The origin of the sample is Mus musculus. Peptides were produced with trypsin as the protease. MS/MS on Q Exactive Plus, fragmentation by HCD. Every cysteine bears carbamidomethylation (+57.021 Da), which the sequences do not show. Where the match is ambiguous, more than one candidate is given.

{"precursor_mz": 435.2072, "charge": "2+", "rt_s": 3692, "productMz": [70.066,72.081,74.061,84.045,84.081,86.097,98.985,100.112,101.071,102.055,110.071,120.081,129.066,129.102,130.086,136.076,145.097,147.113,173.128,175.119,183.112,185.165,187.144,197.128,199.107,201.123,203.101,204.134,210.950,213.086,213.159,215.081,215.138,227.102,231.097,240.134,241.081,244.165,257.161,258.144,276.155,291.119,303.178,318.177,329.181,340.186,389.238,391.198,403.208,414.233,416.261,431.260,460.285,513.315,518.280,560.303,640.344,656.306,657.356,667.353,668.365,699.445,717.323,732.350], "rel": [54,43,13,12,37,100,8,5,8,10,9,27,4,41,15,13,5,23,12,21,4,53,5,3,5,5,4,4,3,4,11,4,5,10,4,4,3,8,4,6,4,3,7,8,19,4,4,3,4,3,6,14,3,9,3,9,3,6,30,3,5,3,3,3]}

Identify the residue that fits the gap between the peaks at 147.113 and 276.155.
The distance between the peaks is 129.042, which fits the residue mass of glutamate (E), 129.043.

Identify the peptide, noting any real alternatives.
M[+15.9949]GFEIEK
Confidence: 98%

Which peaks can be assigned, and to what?
147.113: y1
276.155: y2
389.238: y3
518.280: y4
129.102: y1-H2O
130.086: y1-NH3
258.144: y2-H2O
403.208: p-CH4SO++
84.045: immonium E-H2O
84.081: immonium K-NH3
86.097: immonium L/I
102.055: immonium E
120.081: immonium F
Probable co-eluting peptide: VIPELNGK, 2+, precursor 435.26. Ions: y2 204.134, b2 213.159, y3 318.177, y4 431.260, y5 560.303, y6 657.356